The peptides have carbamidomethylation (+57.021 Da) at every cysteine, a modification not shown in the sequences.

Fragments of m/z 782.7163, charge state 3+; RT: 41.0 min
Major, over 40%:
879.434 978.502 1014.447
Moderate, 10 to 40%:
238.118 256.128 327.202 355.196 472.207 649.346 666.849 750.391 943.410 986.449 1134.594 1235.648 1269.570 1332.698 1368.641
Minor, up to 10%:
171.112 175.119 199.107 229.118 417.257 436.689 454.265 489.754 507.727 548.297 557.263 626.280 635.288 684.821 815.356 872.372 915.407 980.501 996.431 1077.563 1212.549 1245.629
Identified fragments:
175.119	y1
417.257	y2
548.297	y3
649.346	y4
750.391	y5
879.434	y6
978.502	y7
489.754	y7^2+
1077.563	y8
1134.594	y9
1235.648	y10
1332.698	y11
666.849	y11^2+
557.263	b5
815.356	b7
872.372	b8
436.689	b8^2+
943.410	b9
472.207	b9^2+
1014.447	b10
507.727	b10^2+
1212.549	b12
1269.570	b13
635.288	b13^2+
1368.641	b14
684.821	b14^2+
996.431	b10-H2O
626.280	b13-H2O^2+
986.449	a10
171.112	internal-PT-CO
199.107	internal-PT
229.118	internal-VE
238.118	internal-PTG-H2O
256.128	internal-PTG
355.196	internal-PTGV
454.265	internal-PTGVV
Possible identities: {"GVRDEEEGAAPTGVVETTMK[GG]R": 0.99}
Modified residues: a diglycine remnant of ubiquitin on K20
Chemical formula: C95H160N30O37S
Error: -0.5 ppm
Share of listed intensity explained: 95%
Backbone bonds with an ion: 15 of 20
Order not shown by the fragments: G1-E5

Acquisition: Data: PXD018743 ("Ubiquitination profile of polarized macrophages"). Sampled organism(s): Mus musculus. Experimental condition: material: macrophages; treatment: interleukin-4; extract: K-ε-GG ubiquitin remnant peptide enrichment. The proteins had been digested by trypsin. Peptides were fragmented with HCD and the spectra were recorded on Q Exactive.